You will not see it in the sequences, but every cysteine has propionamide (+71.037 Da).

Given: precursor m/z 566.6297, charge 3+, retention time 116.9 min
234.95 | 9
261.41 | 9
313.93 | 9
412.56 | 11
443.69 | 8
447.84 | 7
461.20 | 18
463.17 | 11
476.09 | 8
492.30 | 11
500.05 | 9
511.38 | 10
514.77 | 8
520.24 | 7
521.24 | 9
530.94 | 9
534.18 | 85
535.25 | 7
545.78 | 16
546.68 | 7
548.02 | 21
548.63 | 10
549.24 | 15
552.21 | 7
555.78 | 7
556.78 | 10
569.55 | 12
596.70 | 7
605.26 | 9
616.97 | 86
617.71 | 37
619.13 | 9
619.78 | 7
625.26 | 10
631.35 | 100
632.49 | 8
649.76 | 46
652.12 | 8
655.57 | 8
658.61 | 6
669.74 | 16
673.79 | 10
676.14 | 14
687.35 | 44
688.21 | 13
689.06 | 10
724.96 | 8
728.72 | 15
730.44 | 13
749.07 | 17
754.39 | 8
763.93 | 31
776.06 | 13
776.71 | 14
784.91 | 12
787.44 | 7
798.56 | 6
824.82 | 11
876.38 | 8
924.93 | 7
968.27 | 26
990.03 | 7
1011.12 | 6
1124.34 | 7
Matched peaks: 461.20 -> y4; 631.35 -> y6 +GI; 730.44 -> y7 +V; 234.95 -> b2 +SF; 492.30 -> b4 +EQ; 676.14 -> b6 +AL; 968.27 -> b8 +EY; 534.18 -> b9 2+ +V; 1124.34 -> b10 +G; 619.13 -> b11 2+ +I; 669.74 -> b12 2+ +T; 776.71 -> b14 2+ +VN; 787.44 -> b7-H2O; 632.49 -> y6 13C
Best match: SFEQALEYVGITVNK
Conf.: very high, 99%
Molecular formula: C77H120N18O25
Calculated mass: 1696.8672 Da
Matched intensity: 33%
Backbone bonds with an ion: 9 of 14
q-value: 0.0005
Protein: 2-methylserine hydroxymethyltransferase (mshmt, A0A4P9CBU7)
Protein positions: 327-341
Taxon: Eubacterium maltosivorans

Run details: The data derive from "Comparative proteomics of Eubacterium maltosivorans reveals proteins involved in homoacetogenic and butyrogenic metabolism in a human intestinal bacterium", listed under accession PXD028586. The sample material stems from Eubacterium maltosivorans. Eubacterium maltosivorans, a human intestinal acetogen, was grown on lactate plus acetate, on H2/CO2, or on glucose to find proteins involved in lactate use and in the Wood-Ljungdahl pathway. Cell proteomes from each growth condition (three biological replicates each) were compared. The sample: material: cells; time: late exponential phase. For digestion, trypsin was used. Run on LTQ Orbitrap, fragmented with CID. Fragment tolerance: 0.5 m/z.